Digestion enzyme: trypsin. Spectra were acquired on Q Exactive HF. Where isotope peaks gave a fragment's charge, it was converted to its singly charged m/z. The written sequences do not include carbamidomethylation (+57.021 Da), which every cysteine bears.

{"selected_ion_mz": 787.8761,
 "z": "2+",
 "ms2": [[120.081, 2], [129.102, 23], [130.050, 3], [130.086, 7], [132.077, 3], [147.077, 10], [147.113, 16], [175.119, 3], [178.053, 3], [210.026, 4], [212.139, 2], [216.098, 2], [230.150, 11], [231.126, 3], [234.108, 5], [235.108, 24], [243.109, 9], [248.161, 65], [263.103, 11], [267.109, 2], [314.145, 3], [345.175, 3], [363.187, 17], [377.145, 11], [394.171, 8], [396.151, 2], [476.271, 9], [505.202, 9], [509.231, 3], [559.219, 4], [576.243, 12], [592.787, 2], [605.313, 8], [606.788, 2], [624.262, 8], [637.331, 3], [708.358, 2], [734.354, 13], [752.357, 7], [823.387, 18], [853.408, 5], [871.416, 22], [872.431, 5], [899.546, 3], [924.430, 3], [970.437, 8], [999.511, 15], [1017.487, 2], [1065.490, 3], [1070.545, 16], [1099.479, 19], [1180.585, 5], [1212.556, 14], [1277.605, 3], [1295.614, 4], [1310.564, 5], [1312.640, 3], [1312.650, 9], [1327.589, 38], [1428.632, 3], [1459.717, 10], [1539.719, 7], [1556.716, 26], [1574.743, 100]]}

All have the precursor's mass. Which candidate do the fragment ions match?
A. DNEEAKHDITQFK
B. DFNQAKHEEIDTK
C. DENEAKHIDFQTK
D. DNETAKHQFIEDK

Answer B: DFNQAKHEEIDTK. Matching b and y ions: 3 for A, 21 for B, 5 for C and 5 for D.

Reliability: 0.99
Peak annotations: 120.08 immonium F; 129.10 y1-H2O+; 130.09 y1-NH3+; 147.11 y1+; 230.15 y2-H2O+; 235.11 a2+; 243.11 int. NQ; 248.16 y2+; 263.10 b2+; 267.11 int. HE; 314.15 int. NQA; 345.18 y3-H2O+; 363.19 y3+; 377.15 b3+; 396.15 int. HEE; 476.27 y4+; 505.20 b4+; 559.22 b5-NH3+; 576.24 b5+; 605.31 y5+; 606.79 b10++; 734.35 y6+; 823.39 b7-H2O+; 853.41 y7-H2O+; 871.42 y7+; 970.44 b8+; 999.51 y8+; 1070.55 y9+; 1099.48 b9+; 1180.59 y10-H2O+; 1212.56 b10+; 1295.61 y11-NH3+; 1310.56 b11-NH3+; 1312.65 y11+; 1327.59 b11+; 1428.63 b12+; 1459.72 y12+; 1574.74 parent+